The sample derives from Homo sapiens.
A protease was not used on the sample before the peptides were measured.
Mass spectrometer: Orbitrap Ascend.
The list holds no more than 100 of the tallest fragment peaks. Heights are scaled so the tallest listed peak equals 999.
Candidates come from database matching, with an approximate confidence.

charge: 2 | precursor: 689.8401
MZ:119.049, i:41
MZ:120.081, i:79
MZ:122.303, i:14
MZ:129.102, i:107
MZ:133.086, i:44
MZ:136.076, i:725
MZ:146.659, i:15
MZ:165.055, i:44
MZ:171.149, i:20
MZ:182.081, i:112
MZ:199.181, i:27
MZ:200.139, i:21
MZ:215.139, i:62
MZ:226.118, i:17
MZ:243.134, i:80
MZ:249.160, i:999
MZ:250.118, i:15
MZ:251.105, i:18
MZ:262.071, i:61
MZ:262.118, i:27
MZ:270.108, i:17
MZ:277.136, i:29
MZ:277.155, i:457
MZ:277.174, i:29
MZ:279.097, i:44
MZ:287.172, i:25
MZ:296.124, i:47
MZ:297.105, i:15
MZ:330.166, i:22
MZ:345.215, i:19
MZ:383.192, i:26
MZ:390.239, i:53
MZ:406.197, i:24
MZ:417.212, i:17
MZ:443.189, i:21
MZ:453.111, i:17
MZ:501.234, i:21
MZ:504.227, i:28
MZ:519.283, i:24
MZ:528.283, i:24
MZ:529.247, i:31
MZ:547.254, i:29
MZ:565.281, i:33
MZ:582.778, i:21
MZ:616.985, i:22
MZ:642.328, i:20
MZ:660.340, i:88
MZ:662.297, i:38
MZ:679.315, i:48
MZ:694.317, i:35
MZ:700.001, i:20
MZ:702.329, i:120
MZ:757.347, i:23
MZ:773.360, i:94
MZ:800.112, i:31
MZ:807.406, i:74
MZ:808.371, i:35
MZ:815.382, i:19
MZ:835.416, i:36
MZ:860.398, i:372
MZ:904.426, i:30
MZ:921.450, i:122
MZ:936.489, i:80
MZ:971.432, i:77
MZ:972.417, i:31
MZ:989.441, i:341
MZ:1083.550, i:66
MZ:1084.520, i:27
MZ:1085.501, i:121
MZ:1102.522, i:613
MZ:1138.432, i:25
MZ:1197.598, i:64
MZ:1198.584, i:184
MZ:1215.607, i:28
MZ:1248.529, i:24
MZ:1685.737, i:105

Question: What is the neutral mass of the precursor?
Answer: 1377.666 Da, found by subtracting 1.00728 from the m/z and multiplying the difference by 2.

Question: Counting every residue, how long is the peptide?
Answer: Peptide length = 11 residues.

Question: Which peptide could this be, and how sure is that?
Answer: YLLESAKMFNY, 0.99

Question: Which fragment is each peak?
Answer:
F immonium: 120.081
Y immonium: 136.076
y1: 182.081
int. AK: 200.139
int. LE-CO: 215.139
int. LE: 243.134
a2: 249.160
int. FN: 262.118
b2: 277.155
y2-NH3: 279.097
int. SAK: 287.172
y2: 296.124
int. LES: 330.166
b3: 390.239
y3: 443.189
b4: 519.283
y5: 702.329
y6: 773.360
y7: 860.398
b8: 936.489
y8-H2O: 971.432
y8-NH3: 972.417
y8: 989.441
b9: 1083.550
y9-H2O: 1084.520
y9-NH3: 1085.501
y9: 1102.522
b10: 1197.598
y10-NH3: 1198.584
y10: 1215.607